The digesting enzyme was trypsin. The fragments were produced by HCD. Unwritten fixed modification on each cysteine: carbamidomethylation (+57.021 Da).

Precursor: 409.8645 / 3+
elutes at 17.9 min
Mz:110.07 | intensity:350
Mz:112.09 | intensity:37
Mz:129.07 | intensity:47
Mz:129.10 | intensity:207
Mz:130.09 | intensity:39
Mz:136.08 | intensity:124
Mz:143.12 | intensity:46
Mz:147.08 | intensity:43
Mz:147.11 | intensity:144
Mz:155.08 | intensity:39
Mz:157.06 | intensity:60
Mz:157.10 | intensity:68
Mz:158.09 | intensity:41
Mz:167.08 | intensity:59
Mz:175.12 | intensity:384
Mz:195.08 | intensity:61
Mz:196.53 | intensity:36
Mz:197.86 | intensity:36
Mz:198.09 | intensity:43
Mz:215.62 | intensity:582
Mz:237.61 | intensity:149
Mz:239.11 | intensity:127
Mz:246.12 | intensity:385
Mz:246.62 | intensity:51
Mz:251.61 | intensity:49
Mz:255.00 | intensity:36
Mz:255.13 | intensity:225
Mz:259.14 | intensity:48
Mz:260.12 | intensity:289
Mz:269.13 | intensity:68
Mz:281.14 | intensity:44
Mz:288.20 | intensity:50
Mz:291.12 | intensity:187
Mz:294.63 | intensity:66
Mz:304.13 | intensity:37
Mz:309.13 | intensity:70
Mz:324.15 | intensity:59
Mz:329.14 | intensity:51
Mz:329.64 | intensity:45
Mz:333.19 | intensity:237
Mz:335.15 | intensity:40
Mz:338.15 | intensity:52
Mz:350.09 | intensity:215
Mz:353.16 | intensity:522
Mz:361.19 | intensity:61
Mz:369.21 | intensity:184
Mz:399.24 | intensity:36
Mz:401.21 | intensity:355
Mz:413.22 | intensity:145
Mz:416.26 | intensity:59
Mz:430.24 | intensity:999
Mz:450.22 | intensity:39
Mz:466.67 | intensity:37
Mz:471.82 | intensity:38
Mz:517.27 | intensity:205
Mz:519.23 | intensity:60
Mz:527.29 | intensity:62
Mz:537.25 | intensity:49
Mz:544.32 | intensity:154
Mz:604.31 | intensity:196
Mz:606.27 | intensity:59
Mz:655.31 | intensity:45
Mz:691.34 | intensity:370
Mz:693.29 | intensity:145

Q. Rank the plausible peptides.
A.
1. HTNPSSSSPGTR: 0.99

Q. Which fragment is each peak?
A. 430.24 -> y4, 215.62 -> y4²⁺, 353.16 -> b3, 175.12 -> y1, 691.34 -> y7, 110.07 -> imm. H, 260.12 -> b5-H2O²⁺, 333.19 -> y3, 517.27 -> y5, 604.31 -> y6, 413.22 -> y4-NH3, 693.29 -> b7-H2O, 239.11 -> b2, 269.13 -> b5²⁺, 519.23 -> b5-H2O, 606.27 -> b6-H2O, 537.25 -> b5, 259.14 -> y5²⁺, 158.09 -> y1-NH3, 335.15 -> b3-H2O, 155.08 -> PG internal, 112.09 -> imm. R-NH3